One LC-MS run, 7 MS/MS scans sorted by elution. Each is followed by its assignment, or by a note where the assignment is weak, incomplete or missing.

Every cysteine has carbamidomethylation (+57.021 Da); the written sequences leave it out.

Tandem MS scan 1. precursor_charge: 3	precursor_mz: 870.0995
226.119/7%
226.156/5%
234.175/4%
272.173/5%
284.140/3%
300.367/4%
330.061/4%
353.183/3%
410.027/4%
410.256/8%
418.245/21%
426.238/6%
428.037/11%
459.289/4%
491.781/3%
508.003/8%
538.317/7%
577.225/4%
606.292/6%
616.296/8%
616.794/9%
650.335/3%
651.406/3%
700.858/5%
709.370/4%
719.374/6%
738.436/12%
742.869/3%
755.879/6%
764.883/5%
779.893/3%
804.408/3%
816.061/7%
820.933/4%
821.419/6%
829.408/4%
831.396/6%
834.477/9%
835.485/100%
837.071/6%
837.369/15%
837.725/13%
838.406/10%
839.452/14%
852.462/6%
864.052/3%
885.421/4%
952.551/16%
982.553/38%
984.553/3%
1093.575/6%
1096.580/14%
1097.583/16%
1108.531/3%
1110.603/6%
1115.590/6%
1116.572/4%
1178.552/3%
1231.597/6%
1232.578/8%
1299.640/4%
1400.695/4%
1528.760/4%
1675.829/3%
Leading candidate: K[Label:2H(4)]TPQGPPEIYS[Phospho]DTQFPSLQSTAK[Label:2H(4)] (98%)
Chemical formula: C112H167[2H]8N28O41P
Annotated peaks:
226.119/7% PQ internal
226.156/5% ?
234.175/4% b2
272.173/5% ?
284.140/3% ?
300.367/4% ?
330.061/4% ?
353.183/3% ?
410.027/4% ?
410.256/8% y4
418.245/21% y8 2+
426.238/6% PSLQ internal
428.037/11% ?
459.289/4% b4
491.781/3% y9 2+
508.003/8% ?
538.317/7% y5
577.225/4% ?
606.292/6% PQGPPE internal
616.296/8% ?
616.794/9% ?
650.335/3% b12-H3PO4 2+
651.406/3% y6
700.858/5% b13-H3PO4 2+
709.370/4% ?
719.374/6% ?
738.436/12% y7
742.869/3% ?
755.879/6% ?
764.883/5% b14-H3PO4 2+
779.893/3% y14-H3PO4 2+
804.408/3% ?
816.061/7% ?
820.933/4% ?
821.419/6% ?
829.408/4% ?
831.396/6% ?
834.477/9% ?
835.485/100% y8
837.071/6% ?
837.369/15% ?
837.725/13% ?
838.406/10% b15-H3PO4 2+
839.452/14% b8
852.462/6% ?
864.052/3% ?
885.421/4% y15 2+
952.551/16% b9
982.553/38% y9
984.553/3% ?
1093.575/6% y10-NH3
1096.580/14% ?
1097.583/16% b10-H2O
1108.531/3% ?
1110.603/6% y10
1115.590/6% b10
1116.572/4% ?
1178.552/3% ?
1231.597/6% ?
1232.578/8% ?
1299.640/4% b12-H3PO4
1400.695/4% b13-H3PO4
1528.760/4% b14-H3PO4
1675.829/3% b15-H3PO4

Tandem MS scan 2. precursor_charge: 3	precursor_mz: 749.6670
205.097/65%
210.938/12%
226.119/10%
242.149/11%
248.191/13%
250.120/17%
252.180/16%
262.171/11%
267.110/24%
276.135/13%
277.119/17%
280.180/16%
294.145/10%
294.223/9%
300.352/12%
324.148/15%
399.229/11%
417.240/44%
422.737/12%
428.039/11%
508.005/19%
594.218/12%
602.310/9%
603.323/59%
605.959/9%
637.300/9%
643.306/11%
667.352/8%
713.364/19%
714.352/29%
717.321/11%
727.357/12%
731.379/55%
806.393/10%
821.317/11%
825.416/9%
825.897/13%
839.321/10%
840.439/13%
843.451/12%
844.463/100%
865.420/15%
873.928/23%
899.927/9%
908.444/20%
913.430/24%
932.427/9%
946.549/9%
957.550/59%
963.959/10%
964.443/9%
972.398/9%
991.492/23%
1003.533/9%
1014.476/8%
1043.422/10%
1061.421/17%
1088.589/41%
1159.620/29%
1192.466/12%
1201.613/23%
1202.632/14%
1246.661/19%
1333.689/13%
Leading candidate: GFES[Phospho]PSDNSSAMLLQWHEK[Label:2H(4)] (98%)
Chemical formula: C94H136[2H]4N25O35PS
Annotated peaks:
205.097/65% b2
210.938/12% ?
226.119/10% ?
242.149/11% LQ internal
248.191/13% ?
250.120/17% ?
252.180/16% ?
262.171/11% y2-H2O
267.110/24% HE internal
276.135/13% ?
277.119/17% FE internal
280.180/16% y2
294.145/10% ?
294.223/9% ?
300.352/12% ?
324.148/15% WH internal
399.229/11% y3-H2O
417.240/44% y3
422.737/12% y6 2+
428.039/11% ?
508.005/19% ?
594.218/12% ?
602.310/9% ?
603.323/59% y4
605.959/9% ?
637.300/9% ?
643.306/11% ?
667.352/8% y11 2+
713.364/19% y5-H2O
714.352/29% y5-NH3
717.321/11% ?
727.357/12% ?
731.379/55% y5
806.393/10% ?
821.317/11% ?
825.416/9% ?
825.897/13% ?
839.321/10% ?
840.439/13% ?
843.451/12% ?
844.463/100% y6
865.420/15% y15-NH3 2+
873.928/23% y15 2+
899.927/9% ?
908.444/20% y16-H3PO4 2+
913.430/24% ?
932.427/9% ?
946.549/9% ?
957.550/59% y7
963.959/10% ?
964.443/9% ?
972.398/9% ?
991.492/23% ?
1003.533/9% ?
1014.476/8% ?
1043.422/10% ?
1061.421/17% b11-H3PO4
1088.589/41% y8
1159.620/29% y9
1192.466/12% b12-H3PO4
1201.613/23% ?
1202.632/14% ?
1246.661/19% y10
1333.689/13% y11

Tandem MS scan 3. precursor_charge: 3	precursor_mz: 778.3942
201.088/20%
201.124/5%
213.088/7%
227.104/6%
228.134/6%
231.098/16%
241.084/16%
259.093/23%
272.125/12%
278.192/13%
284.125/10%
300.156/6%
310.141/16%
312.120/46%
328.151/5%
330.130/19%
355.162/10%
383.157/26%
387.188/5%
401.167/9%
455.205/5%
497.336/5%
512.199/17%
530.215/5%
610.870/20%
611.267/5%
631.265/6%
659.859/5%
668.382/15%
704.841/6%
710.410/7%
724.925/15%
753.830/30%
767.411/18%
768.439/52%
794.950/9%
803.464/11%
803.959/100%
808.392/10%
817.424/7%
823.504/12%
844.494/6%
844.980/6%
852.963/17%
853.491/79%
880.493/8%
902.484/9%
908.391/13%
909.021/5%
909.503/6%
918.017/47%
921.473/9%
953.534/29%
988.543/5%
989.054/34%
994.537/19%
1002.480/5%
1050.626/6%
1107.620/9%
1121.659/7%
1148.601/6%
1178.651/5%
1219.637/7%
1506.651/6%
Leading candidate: EEAAEVASLDVANIISGS[Phospho]GR[Label:13C(6)]PR[Label:13C(6)] (60%); or EEAAEVASLDVANIIS[Phospho]GSGR[Label:13C(6)]PR[Label:13C(6)] (35%)
The site of the modification is ambiguous.
Annotated peaks for the leading candidate:
201.088/20% EA internal
201.124/5% SL internal
213.088/7% ?
227.104/6% ?
228.134/6% NI internal
231.098/16% a2
241.084/16% b2-H2O
259.093/23% b2
272.125/12% EAA internal
278.192/13% y2
284.125/10% ?
300.156/6% AEV internal
310.141/16% ?
312.120/46% b3-H2O
328.151/5% ?
330.130/19% b3
355.162/10% ?
383.157/26% b4-H2O
387.188/5% EVAS internal
401.167/9% b4
455.205/5% ?
497.336/5% y4
512.199/17% b5-H2O
530.215/5% b5
610.870/20% y12-H3PO4 2+
611.267/5% b6-H2O
631.265/6% ?
659.859/5% y12 2+
668.382/15% y13-H3PO4 2+
704.841/6% ?
710.410/7% y7-H3PO4
724.925/15% y14-H3PO4 2+
753.830/30% ?
767.411/18% ?
768.439/52% y15-H3PO4 2+
794.950/9% ?
803.464/11% ?
803.959/100% y16-H3PO4 2+
808.392/10% y7
817.424/7% y15 2+
823.504/12% ?
844.494/6% ?
844.980/6% ?
852.963/17% ?
853.491/79% y17-H3PO4 2+
880.493/8% ?
902.484/9% y17 2+
908.391/13% ?
909.021/5% ?
909.503/6% ?
918.017/47% y18-H3PO4 2+
921.473/9% y8
953.534/29% y19-H3PO4 2+
988.543/5% ?
989.054/34% y20-H3PO4 2+
994.537/19% ?
1002.480/5% ?
1050.626/6% y10-H3PO4
1107.620/9% ?
1121.659/7% y11-H3PO4
1148.601/6% y10
1178.651/5% ?
1219.637/7% y11
1506.651/6% ?

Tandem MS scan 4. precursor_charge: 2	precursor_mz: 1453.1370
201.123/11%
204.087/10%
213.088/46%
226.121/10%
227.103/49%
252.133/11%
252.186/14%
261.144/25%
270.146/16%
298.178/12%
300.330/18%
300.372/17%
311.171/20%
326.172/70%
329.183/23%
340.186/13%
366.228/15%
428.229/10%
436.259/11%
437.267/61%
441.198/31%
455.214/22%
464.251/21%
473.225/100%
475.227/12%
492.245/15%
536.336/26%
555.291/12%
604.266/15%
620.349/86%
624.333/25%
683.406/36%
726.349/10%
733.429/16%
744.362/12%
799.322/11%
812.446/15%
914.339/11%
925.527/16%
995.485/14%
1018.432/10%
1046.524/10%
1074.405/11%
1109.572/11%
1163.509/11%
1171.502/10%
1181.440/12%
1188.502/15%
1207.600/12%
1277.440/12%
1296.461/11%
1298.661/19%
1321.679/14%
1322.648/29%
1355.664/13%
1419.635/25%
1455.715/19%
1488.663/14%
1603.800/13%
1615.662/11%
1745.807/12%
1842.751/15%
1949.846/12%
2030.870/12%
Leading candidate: ITNYPTAWVEGSS[Phospho]PDS[Phospho]DLEFVANTK[Label:2H(4)] (90%); or ITNYPTAWVEGS[Phospho]SPDS[Phospho]DLEFVANTK[Label:2H(4)] (5%)
The site of the modification is ambiguous.
Chemical formula: C122H179[2H]4N29O49P2
Annotated peaks for the leading candidate:
201.123/11% ?
204.087/10% ?
213.088/46% ?
226.121/10% ?
227.103/49% ?
252.133/11% PTA-H2O internal
252.186/14% y2
261.144/25% ?
270.146/16% PTA internal
298.178/12% ?
300.330/18% ?
300.372/17% ?
311.171/20% b3-H2O
326.172/70% ?
329.183/23% b3
340.186/13% ?
366.228/15% y3
428.229/10% ?
436.259/11% ?
437.267/61% y4
441.198/31% ?
455.214/22% ?
464.251/21% a4
473.225/100% ?
475.227/12% b4-NH3
492.245/15% b4
536.336/26% y5
555.291/12% PTAWV internal
604.266/15% ?
620.349/86% ?
624.333/25% ?
683.406/36% y6
726.349/10% ?
733.429/16% ?
744.362/12% b7-NH3
799.322/11% ?
812.446/15% y7
914.339/11% ?
925.527/16% y8
995.485/14% ?
1018.432/10% ?
1046.524/10% b9
1074.405/11% ?
1109.572/11% y10-H3PO4
1163.509/11% ?
1171.502/10% ?
1181.440/12% ?
1188.502/15% ?
1207.600/12% ?
1277.440/12% ?
1296.461/11% ?
1298.661/19% ?
1321.679/14% y12-H3PO4
1322.648/29% ?
1355.664/13% ?
1419.635/25% y12
1455.715/19% ?
1488.663/14% y13-H3PO4
1603.800/13% ?
1615.662/11% ?
1745.807/12% ?
1842.751/15% ?
1949.846/12% ?
2030.870/12% ?

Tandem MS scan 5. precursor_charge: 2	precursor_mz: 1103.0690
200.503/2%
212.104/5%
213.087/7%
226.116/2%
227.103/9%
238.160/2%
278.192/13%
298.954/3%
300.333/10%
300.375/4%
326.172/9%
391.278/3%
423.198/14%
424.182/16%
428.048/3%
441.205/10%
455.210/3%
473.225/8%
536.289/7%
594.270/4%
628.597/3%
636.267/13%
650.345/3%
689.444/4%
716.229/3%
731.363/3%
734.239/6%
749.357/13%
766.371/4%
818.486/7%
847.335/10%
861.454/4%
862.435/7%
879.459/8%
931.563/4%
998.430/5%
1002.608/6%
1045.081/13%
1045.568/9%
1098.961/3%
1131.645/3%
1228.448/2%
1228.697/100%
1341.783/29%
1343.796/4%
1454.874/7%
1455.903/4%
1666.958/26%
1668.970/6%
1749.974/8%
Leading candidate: QTQT[Phospho]PDLLPEALEAQVLPR[Label:13C(6)] (95%)
Chemical formula: C87[13C]6H156N25O34P
Annotated peaks:
200.503/2% ?
212.104/5% b2-H2O
213.087/7% b2-NH3
226.116/2% ?
227.103/9% PE internal
238.160/2% ?
278.192/13% y2
298.954/3% ?
300.333/10% ?
300.375/4% ?
326.172/9% PDL internal
391.278/3% y3
423.198/14% ?
424.182/16% ?
428.048/3% ?
441.205/10% b4-H3PO4
455.210/3% ?
473.225/8% ?
536.289/7% ?
594.270/4% ?
628.597/3% ?
636.267/13% ?
650.345/3% ?
689.444/4% y6
716.229/3% ?
731.363/3% ?
734.239/6% b6-NH3
749.357/13% ?
766.371/4% b7-H3PO4
818.486/7% y7
847.335/10% b7-NH3
861.454/4% ?
862.435/7% ?
879.459/8% b8-H3PO4
931.563/4% y8
998.430/5% ?
1002.608/6% y9
1045.081/13% ?
1045.568/9% ?
1098.961/3% ?
1131.645/3% y10
1228.448/2% ?
1228.697/100% y11
1341.783/29% y12
1343.796/4% ?
1454.874/7% y13
1455.903/4% ?
1666.958/26% y15
1668.970/6% ?
1749.974/8% y16-H3PO4

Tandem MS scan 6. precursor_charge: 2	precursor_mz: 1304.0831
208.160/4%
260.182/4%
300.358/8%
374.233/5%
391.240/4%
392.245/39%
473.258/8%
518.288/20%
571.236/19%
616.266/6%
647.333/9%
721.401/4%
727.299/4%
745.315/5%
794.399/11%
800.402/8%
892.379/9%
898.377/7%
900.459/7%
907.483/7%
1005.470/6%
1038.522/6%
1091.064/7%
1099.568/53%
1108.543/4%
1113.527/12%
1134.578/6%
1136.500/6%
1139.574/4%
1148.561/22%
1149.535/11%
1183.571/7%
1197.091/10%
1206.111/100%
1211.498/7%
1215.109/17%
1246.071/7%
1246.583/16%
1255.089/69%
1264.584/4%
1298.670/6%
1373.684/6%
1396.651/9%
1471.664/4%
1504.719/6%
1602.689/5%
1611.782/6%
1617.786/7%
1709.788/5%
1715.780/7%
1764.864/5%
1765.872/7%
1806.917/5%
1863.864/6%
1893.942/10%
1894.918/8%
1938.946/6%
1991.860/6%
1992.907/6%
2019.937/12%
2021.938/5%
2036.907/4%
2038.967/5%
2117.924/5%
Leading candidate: SGS[Phospho]PR[Label:13C(6)]PTEPTDFLMLFEGS[Phospho]PSGK[Label:2H(4)] (90%); or S[Phospho]GSPR[Label:13C(6)]PTEPTDFLMLFEGS[Phospho]PSGK[Label:2H(4)] (10%)
The site of the modification is ambiguous.
Chemical formula: C101[13C]6H163[2H]4N27O42P2S
Annotated peaks for the leading candidate:
208.160/4% y2
260.182/4% PR[Label:13C(6)] internal
300.358/8% ?
374.233/5% y4-H2O
391.240/4% ?
392.245/39% y4
473.258/8% b5-H3PO4
518.288/20% y6-H3PO4
571.236/19% b5
616.266/6% y6
647.333/9% y7-H3PO4
721.401/4% ?
727.299/4% y7-H2O
745.315/5% y7
794.399/11% y8-H3PO4
800.402/8% b8-H3PO4
892.379/9% y8
898.377/7% b8
900.459/7% ?
907.483/7% y9-H3PO4
1005.470/6% y9
1038.522/6% y10-H3PO4
1091.064/7% ?
1099.568/53% y20-H3PO4 2+
1108.543/4% ?
1113.527/12% b11-H3PO4
1134.578/6% ?
1136.500/6% y10
1139.574/4% ?
1148.561/22% y20 2+
1149.535/11% ?
1183.571/7% ?
1197.091/10% ?
1206.111/100% ?
1211.498/7% b11
1215.109/17% ?
1246.071/7% ?
1246.583/16% ?
1255.089/69% parent-H3PO4 2+
1264.584/4% ?
1298.670/6% y12-H3PO4
1373.684/6% b13-H3PO4
1396.651/9% y12
1471.664/4% b13
1504.719/6% b14-H3PO4
1602.689/5% b14
1611.782/6% y15-H3PO4
1617.786/7% b15-H3PO4
1709.788/5% y15
1715.780/7% b15
1764.864/5% b16-H3PO4
1765.872/7% b16-H3PO4 isotope
1806.917/5% ?
1863.864/6% ?
1893.942/10% b17-H3PO4
1894.918/8% ?
1938.946/6% y18-H3PO4
1991.860/6% b17
1992.907/6% ?
2019.937/12% ?
2021.938/5% ?
2036.907/4% y18
2038.967/5% ?
2117.924/5% b19-H3PO4

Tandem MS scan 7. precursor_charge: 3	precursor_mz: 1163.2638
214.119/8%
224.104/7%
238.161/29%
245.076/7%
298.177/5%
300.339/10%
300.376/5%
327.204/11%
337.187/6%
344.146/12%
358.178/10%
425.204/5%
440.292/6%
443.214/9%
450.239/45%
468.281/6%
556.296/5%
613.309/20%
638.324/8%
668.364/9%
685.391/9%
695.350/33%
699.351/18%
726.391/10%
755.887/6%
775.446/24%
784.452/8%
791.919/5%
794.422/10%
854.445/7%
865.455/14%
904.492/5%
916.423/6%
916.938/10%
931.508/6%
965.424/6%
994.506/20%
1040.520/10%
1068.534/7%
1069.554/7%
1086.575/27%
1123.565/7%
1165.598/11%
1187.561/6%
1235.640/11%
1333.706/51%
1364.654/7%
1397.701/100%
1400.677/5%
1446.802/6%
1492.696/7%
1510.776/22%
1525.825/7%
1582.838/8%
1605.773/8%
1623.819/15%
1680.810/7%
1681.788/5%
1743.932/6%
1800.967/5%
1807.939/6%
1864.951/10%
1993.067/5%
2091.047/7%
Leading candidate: EDVVLGR[Label:13C(6)]PMT[Phospho]PTQIGPSLLPIM[Oxidation]WQLYPDGR[Label:13C(6)] (95%)
Chemical formula: C141[13C]12H244N39O47PS2
Annotated peaks:
214.119/8% ?
224.104/7% ?
238.161/29% y2
245.076/7% b2
298.177/5% PSL internal
300.339/10% ?
300.376/5% ?
327.204/11% ?
337.187/6% ?
344.146/12% b3
358.178/10% PIM[Oxidation] internal
425.204/5% b4-H2O
440.292/6% ?
443.214/9% b4
450.239/45% y4
468.281/6% ?
556.296/5% b5
613.309/20% b6
638.324/8% ?
668.364/9% ?
685.391/9% ?
695.350/33% ?
699.351/18% y11 2+
726.391/10% y6
755.887/6% y12 2+
775.446/24% b7
784.452/8% ?
791.919/5% b15-H3PO4 2+
794.422/10% ?
854.445/7% y7
865.455/14% ?
904.492/5% y15 2+
916.423/6% ?
916.938/10% ?
931.508/6% ?
965.424/6% ?
994.506/20% ?
1040.520/10% y8
1068.534/7% ?
1069.554/7% ?
1086.575/27% b10-H3PO4
1123.565/7% y9-CH4SO
1165.598/11% ?
1187.561/6% y9
1235.640/11% ?
1333.706/51% ?
1364.654/7% b12-H2O
1397.701/100% y11
1400.677/5% ?
1446.802/6% ?
1492.696/7% b13-H2O
1510.776/22% y12
1525.825/7% b14-H3PO4
1582.838/8% b15-H3PO4
1605.773/8% b14-H2O
1623.819/15% b14
1680.810/7% b15
1681.788/5% ?
1743.932/6% ?
1800.967/5% y16-CH4SO
1807.939/6% y15
1864.951/10% y16
1993.067/5% b19-H3PO4
2091.047/7% b19

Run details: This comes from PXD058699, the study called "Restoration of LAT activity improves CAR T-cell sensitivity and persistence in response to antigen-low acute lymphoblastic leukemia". The analysed material came from Homo sapiens. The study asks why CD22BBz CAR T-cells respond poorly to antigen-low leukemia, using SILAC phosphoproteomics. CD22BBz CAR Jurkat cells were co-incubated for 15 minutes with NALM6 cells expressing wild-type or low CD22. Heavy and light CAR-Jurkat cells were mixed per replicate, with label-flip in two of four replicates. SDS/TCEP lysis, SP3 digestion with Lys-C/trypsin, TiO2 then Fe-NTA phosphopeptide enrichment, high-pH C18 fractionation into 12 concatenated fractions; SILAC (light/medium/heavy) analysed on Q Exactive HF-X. Experimental condition: strain: Jurkat (CD22BBz CAR clone) co-incubated with NALM6; material: cells; time: 15 min co-incubation; extract: phosphopeptides (TiO2 and Fe-NTA enrichment); fraction: high pH fraction 11. The protease used was trypsin. MS/MS on Q Exactive HF-X, fragmentation by HCD.